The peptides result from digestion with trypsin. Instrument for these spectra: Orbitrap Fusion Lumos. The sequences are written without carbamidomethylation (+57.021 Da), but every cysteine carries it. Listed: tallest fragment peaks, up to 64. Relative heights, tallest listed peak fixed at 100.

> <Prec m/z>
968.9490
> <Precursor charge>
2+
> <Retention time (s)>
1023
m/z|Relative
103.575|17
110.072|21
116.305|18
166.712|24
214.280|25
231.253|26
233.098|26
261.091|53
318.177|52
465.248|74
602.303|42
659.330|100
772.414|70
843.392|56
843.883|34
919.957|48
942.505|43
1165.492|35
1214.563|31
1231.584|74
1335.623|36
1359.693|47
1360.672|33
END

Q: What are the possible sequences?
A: MESTEKCEAVIGHFNGK
Certainty: 0.99

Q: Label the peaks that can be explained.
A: 318.177 -> y3 | 465.248 -> y4 | 602.303 -> y5 | 659.330 -> y6 | 772.414 -> y7 | 942.505 -> y9 | 1231.584 -> y11 | 1359.693 -> y12 | 261.091 -> b2 | 1165.492 -> b10 | 1214.563 -> y11-NH3 | 233.098 -> a2 | 110.072 -> imm. H

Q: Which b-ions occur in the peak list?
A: b2 and b10.